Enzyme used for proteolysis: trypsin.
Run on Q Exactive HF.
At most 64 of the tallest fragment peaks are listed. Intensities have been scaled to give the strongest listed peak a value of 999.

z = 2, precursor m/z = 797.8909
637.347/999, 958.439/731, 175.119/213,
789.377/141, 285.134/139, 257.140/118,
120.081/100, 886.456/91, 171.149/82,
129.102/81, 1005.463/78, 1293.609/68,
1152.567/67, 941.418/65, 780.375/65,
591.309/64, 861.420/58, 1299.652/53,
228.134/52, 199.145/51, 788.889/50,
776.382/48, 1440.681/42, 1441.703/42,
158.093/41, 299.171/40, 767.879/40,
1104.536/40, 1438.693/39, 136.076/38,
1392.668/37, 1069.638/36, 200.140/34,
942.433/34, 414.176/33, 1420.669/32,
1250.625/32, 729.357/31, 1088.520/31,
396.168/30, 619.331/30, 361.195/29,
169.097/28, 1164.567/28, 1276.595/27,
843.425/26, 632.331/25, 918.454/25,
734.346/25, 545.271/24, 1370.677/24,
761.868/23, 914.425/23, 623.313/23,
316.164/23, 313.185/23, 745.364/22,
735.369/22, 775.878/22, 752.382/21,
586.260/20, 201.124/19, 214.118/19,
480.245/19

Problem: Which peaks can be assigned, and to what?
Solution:
120.081: imm F
158.093: y1-NH3
169.097: int PA
175.119: y1
257.140: a2
285.134: b2
316.164: int PAF
396.168: b3-H2O
414.176: b3
586.260: b5
591.309: y10++
637.347: y5
729.357: y12++
752.382: y6
788.889: precursor-H2O++
789.377: precursor-NH3++
941.418: b8-NH3
958.439: b8
1164.567: y10-NH3
1293.609: y11-NH3
1392.668: a12
1420.669: b12
1440.681: y12-NH3

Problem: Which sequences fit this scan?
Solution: HFETATRDPAFFR, probability 0.99

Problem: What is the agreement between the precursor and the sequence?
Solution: The calculated m/z equals 797.8917; accordingly, the error equals -1.0 ppm.

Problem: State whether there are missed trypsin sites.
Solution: 1 skipped, after R7.

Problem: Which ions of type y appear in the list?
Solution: y1, y5, y6, y10 and y12.

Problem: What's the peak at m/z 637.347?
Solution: The peak at m/z 637.347 comes from y5, that is, the last 5 residues (PAFFR), charge 1+.